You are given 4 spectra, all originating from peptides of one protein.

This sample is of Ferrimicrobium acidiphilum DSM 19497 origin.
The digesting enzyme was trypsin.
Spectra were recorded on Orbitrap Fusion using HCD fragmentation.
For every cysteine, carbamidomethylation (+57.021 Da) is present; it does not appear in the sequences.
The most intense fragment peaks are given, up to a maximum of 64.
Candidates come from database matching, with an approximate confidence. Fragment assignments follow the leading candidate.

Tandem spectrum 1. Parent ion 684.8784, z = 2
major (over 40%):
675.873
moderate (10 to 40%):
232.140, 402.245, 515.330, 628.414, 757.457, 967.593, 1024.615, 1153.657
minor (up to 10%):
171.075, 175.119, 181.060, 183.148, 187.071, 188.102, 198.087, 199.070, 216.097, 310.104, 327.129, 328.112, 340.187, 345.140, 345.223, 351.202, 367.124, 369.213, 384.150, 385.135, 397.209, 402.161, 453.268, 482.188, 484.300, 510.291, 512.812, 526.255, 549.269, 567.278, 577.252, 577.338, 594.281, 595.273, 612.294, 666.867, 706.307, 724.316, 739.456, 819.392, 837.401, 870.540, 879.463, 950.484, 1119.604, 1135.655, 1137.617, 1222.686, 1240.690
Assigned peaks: 175.119 is y1 +R, 232.140 is y2 +G, 345.223 is y3 +I, 402.245 is y4 +G, 515.330 is y5 +I, 628.414 is y6 +I, 757.457 is y7 +E, 870.540 is y8 +I, 967.593 is y9 +P, 484.300 is y9++, 1024.615 is y10 +G, 512.812 is y10++, 1153.657 is y11 +E, 1240.690 is y12 +S, 216.097 is b2 +QS, 345.140 is b3 +E, 402.161 is b4 +G, 612.294 is b6 +PI, 1137.617 is b11, 1135.655 is y11-H2O, 1222.686 is y12-H2O, 198.087 is b2-H2O, 199.070 is b2-NH3, 327.129 is b3-H2O, 328.112 is b3-NH3, 384.150 is b4-H2O, 385.135 is b4-NH3, 482.188 is b5-NH3, 594.281 is b6-H2O, 595.273 is b6-NH3, 724.316 is b7-NH3, 837.401 is b8-NH3, 950.484 is b9-NH3, 1119.604 is b11-H2O, 188.102 is a2, 675.873 is precursor-H2O++, 187.071 is int EG, 340.187 is int PIE, 397.209 is int EGPI, 453.268 is int PIEI
Best candidate: QSEGPIEIIGIGR
Estimated confidence: confident, 99%

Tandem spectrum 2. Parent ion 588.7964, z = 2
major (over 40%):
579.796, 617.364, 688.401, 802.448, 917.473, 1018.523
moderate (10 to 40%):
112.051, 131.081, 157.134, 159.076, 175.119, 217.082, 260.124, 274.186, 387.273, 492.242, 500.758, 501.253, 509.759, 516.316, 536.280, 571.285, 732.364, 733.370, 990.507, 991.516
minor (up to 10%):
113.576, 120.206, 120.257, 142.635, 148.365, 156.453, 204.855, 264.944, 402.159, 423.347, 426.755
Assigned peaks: 175.119 is y1 +R, 274.186 is y2 +V, 387.273 is y3 +L, 516.316 is y4 +E, 617.364 is y5 +T, 688.401 is y6 +A, 802.448 is y7 +N, 917.473 is y8 +D, 1018.523 is y9 +T, 509.759 is y9++, 159.076 is b2 +SA, 260.124 is b3 +T, 500.758 is y9-H2O++, 501.253 is y9-NH3++, 536.280 is y10-H2O++, 131.081 is a2, 579.796 is precursor-H2O++, 217.082 is int TD
Best candidate: SATDNATELVR
Estimated confidence: confident, 99%

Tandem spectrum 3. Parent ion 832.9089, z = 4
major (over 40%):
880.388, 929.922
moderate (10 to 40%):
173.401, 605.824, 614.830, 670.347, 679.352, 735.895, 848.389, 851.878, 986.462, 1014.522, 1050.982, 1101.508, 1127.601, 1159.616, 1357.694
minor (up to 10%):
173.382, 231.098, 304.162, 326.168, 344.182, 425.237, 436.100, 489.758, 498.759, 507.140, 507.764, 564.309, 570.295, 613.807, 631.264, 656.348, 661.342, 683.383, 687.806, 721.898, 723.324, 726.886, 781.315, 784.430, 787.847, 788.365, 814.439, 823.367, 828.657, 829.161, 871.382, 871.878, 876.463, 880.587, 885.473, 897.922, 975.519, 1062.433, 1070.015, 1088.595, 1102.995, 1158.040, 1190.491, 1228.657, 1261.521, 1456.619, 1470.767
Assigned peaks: 304.162 is y2 +ER, 781.315 is y7, 1062.433 is y10 +GSH, 1190.491 is y11 +Q, 1261.521 is y12 +A, 631.264 is y12++, 687.806 is y13++ +L, 723.324 is y14++ +A, 787.847 is y15++ +E, 823.367 is y16++ +A, 851.878 is y17++ +G, 880.388 is y18++ +G, 929.922 is y19++ +V, 986.462 is y20++ +I, 1050.982 is y21++ +E, 1101.508 is y22++ +T, 1158.040 is y23++ +I, 570.295 is b5, 683.383 is b6 +I, 784.430 is b7 +T, 885.473 is b8 +T, 1014.522 is b9 +E, 507.764 is b9++, 1127.601 is b10 +I, 564.309 is b10++, 1228.657 is b11 +T, 614.830 is b11++, 1357.694 is b12 +E, 679.352 is b12++, 1470.767 is b13 +I, 735.895 is b13++, 848.389 is y18-CH4SO++, 871.382 is y18-H2O++, 871.878 is y18-NH3++, 897.922 is y19-CH4SO++, 498.759 is b9-H2O++, 605.824 is b11-H2O++, 670.347 is b12-H2O++, 726.886 is b13-H2O++, 828.657 is precursor-NH3++++, 231.098 is int TE, 326.168 is int TEI-H2O, 344.182 is int TEI
Best candidate: VRQDAITTEITEIVGGAEALAQGSHAM[Oxidation]SGDER
Estimated confidence: confident, 99%

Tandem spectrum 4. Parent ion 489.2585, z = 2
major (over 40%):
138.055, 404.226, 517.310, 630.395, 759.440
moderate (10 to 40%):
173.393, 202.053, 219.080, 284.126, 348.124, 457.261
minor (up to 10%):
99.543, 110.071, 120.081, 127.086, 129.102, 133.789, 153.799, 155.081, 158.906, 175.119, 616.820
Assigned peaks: 175.119 is y1 +R, 404.226 is y4 +AAS, 517.310 is y5 +I, 630.395 is y6 +L, 759.440 is y7 +E, 219.080 is b2 +AM[Oxidation], 348.124 is b3 +E, 155.081 is b2-CH4SO, 284.126 is b3-CH4SO, 457.261 is precursor-CH4SO++
Best candidate: AM[Oxidation]ELIAASR
Estimated confidence: confident, 99%

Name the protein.
ATP synthase gamma chain (atpG, A0A0D8FW94).

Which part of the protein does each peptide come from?
AMELIAASR (25-33), QSEGPIEIIGIGR (106-118), SATDNATELVR (250-260), VRQDAITTEITEIVGGAEALAQGSHAMSGDER (269-300).

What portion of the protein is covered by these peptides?
65 of 300 residues; coverage 22%.